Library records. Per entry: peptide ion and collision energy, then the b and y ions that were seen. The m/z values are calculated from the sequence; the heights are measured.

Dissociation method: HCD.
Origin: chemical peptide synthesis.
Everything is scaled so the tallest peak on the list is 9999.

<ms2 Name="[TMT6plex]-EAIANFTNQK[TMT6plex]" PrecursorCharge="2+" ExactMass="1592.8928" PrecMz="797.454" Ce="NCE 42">
<peaks>
<Peak mz="359.2128" intensity="7797" ann="b1"/>
<Peak mz="376.2757" intensity="3000" ann="y1"/>
<Peak mz="430.2499" intensity="9999" ann="b2"/>
<Peak mz="504.3343" intensity="1600" ann="y2"/>
<Peak mz="543.3340" intensity="4799" ann="b3"/>
<Peak mz="614.3711" intensity="3200" ann="b4"/>
<Peak mz="618.3773" intensity="1700" ann="y3"/>
<Peak mz="719.4249" intensity="1400" ann="y4"/>
<Peak mz="728.4140" intensity="3100" ann="b5"/>
<Peak mz="866.4933" intensity="600" ann="y5"/>
<Peak mz="875.4824" intensity="1000" ann="b6"/>
<Peak mz="976.5301" intensity="400" ann="b7"/>
<Peak mz="980.5363" intensity="700" ann="y6"/>
<Peak mz="1051.5734" intensity="700" ann="y7"/>
<Peak mz="1090.5730" intensity="300" ann="b8"/>
<Peak mz="1164.6575" intensity="200" ann="y8"/>
<Peak mz="1218.6316" intensity="200" ann="b9"/>
<Peak mz="1235.6946" intensity="200" ann="y9"/>
</peaks>
</ms2>

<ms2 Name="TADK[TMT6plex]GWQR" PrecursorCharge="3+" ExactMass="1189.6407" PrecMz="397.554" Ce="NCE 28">
<peaks>
<Peak mz="173.0921" intensity="1300" ann="b2"/>
<Peak mz="175.1190" intensity="500" ann="y1"/>
<Peak mz="288.1190" intensity="400" ann="b3"/>
<Peak mz="303.1775" intensity="500" ann="y2"/>
<Peak mz="323.1921" intensity="300" ann="b4^2"/>
<Peak mz="452.2717" intensity="2700" ann="y5^2"/>
<Peak mz="489.2568" intensity="400" ann="y3"/>
<Peak mz="509.7852" intensity="9999" ann="y6^2"/>
<Peak mz="545.3038" intensity="2700" ann="y7^2"/>
<Peak mz="546.2783" intensity="2099" ann="y4"/>
</peaks>
</ms2>

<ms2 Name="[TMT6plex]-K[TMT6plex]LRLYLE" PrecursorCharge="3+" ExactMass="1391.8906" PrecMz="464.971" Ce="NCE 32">
<peaks>
<Peak mz="148.0604" intensity="9651" ann="y1"/>
<Peak mz="261.1445" intensity="4481" ann="y2"/>
<Peak mz="294.2177" intensity="2068" ann="b1^2"/>
<Peak mz="350.7597" intensity="1379" ann="b2^2"/>
<Peak mz="428.8103" intensity="1723" ann="b3^2"/>
<Peak mz="485.3523" intensity="1379" ann="b4^2"/>
<Peak mz="566.8840" intensity="9999" ann="b5^2"/>
<Peak mz="623.4260" intensity="4481" ann="b6^2"/>
<Peak mz="806.4771" intensity="689" ann="y6"/>
</peaks>
</ms2>

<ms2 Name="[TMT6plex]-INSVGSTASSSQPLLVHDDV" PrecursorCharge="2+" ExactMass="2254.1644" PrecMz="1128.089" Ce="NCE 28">
<peaks>
<Peak mz="343.2543" intensity="700" ann="b1"/>
<Peak mz="485.1991" intensity="9999" ann="y4"/>
<Peak mz="544.3292" intensity="800" ann="b3"/>
<Peak mz="584.2675" intensity="3601" ann="y5"/>
<Peak mz="643.3976" intensity="1700" ann="b4"/>
<Peak mz="697.3515" intensity="1700" ann="y6"/>
<Peak mz="787.4511" intensity="600" ann="b6"/>
<Peak mz="888.4988" intensity="600" ann="b7"/>
<Peak mz="907.4883" intensity="5097" ann="y8"/>
<Peak mz="954.5231" intensity="3000" ann="b17^2"/>
<Peak mz="959.5359" intensity="700" ann="b8"/>
<Peak mz="1012.0365" intensity="3501" ann="b18^2"/>
<Peak mz="1046.5680" intensity="800" ann="b9"/>
<Peak mz="1069.5499" intensity="5097" ann="b19^2"/>
<Peak mz="1133.6000" intensity="600" ann="b10"/>
<Peak mz="1220.6320" intensity="700" ann="b11"/>
<Peak mz="1348.6906" intensity="4499" ann="b12"/>
<Peak mz="1558.8274" intensity="1500" ann="b14"/>
<Peak mz="1671.9115" intensity="1999" ann="b15"/>
<Peak mz="1770.9799" intensity="2400" ann="b16"/>
</peaks>
</ms2>

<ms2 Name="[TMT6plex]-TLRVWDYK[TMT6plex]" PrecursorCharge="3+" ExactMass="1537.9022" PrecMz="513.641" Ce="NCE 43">
<peaks>
<Peak mz="300.7052" intensity="3300" ann="b3^2"/>
<Peak mz="331.2179" intensity="2800" ann="b1"/>
<Peak mz="350.2394" intensity="600" ann="b4^2"/>
<Peak mz="376.2757" intensity="6699" ann="y1"/>
<Peak mz="443.2790" intensity="700" ann="b5^2"/>
<Peak mz="444.3019" intensity="2900" ann="b2"/>
<Peak mz="500.7925" intensity="7099" ann="b6^2"/>
<Peak mz="539.3391" intensity="9999" ann="y2"/>
<Peak mz="604.8531" intensity="400" ann="y7^2"/>
<Peak mz="654.3660" intensity="3899" ann="y3"/>
<Peak mz="840.4453" intensity="1899" ann="y4"/>
<Peak mz="939.5137" intensity="500" ann="y5"/>
<Peak mz="1000.5778" intensity="800" ann="b6"/>
</peaks>
</ms2>